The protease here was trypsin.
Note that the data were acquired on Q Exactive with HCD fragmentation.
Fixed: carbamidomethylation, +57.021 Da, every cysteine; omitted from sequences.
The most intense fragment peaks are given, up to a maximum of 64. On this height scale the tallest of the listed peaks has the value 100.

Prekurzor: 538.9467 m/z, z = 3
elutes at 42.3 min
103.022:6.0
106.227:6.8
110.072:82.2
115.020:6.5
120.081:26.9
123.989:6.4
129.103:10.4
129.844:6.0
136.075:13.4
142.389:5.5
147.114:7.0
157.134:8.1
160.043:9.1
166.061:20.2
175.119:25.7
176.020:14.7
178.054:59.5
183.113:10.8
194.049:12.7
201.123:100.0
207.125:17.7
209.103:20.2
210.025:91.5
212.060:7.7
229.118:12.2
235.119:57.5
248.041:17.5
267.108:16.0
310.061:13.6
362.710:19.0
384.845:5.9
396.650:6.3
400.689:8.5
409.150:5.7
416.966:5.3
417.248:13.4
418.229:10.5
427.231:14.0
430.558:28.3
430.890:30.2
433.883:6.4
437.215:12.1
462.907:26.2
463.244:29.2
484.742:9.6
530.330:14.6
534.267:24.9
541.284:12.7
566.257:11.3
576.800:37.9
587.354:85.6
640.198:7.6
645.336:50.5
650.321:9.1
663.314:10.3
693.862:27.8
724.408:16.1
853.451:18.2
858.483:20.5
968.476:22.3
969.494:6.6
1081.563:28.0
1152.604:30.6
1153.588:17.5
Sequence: DLPHALDEHGLIER (firm, 99%)
Modified residues: none; Chemical formula: C70H111N21O23; Calculated mass: 1613.8162 Da; Precursor error: +1.3 ppm; Cleavages seen: 11 of 13; Order not shown by the fragments: D1-L2, I12-E13
Fragment annotation: y(1) 175.119, y(3) 417.248, y(4) 530.330, y(5) 587.354, y(6) 724.408, y(6)++ 362.710, y(7) 853.451, y(7)++ 427.231, y(8) 968.476, y(8)++ 484.742, y(9) 1081.563, y(9)++ 541.284, y(10) 1152.604, y(10)++ 576.800, y(11)++ 645.336, y(11)+++ 430.558, y(12)++ 693.862, y(12)+++ 462.907, b(2) 229.118, b(5) 534.267, y(7)-H2O++ 418.229, b(8)-H2O++ 437.215, a(2) 201.123, int. PH-CO 207.125, int. HA 209.103, int. PH 235.119, int. EH 267.108, int. PHALDE 663.314, imm(H) 110.072, y(11)+++ 13C 430.890, y(12)+++ 13C 463.244